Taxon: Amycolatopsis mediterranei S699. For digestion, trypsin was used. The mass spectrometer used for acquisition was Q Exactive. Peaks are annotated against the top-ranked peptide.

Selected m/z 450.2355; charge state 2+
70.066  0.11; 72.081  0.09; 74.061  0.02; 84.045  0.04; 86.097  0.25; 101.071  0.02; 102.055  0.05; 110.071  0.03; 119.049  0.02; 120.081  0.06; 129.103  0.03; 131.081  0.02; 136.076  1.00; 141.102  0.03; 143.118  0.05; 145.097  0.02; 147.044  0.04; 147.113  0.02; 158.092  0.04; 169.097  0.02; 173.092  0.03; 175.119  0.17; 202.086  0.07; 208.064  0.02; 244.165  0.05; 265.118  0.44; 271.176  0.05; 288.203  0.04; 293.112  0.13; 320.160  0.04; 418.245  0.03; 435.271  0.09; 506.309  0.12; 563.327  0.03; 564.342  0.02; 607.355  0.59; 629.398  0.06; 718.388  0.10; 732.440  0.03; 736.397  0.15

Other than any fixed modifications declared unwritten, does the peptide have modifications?
No reportable modification.

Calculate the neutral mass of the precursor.
898.456 Da, where the mass equals 2 times (m/z − 1.00728).

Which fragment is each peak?
175.12,y1 +R
288.20,y2 +L
435.27,y3 +F
506.31,y4 +A
607.36,y5 +T
736.40,y6 +E
293.11,b2 +YE
158.09,y1-NH3
271.18,y2-NH3
418.25,y3-NH3
718.39,y6-H2O
265.12,a2
145.10,TA-CO internal
173.09,TA internal
320.16,TAF internal
74.06,imm. T
84.05,imm. E-H2O
86.10,imm. L/I
102.06,imm. E
120.08,imm. F
136.08,imm. Y

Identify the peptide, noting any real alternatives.
1) YETAFLR (confidence 0.99)

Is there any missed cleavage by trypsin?
It has none.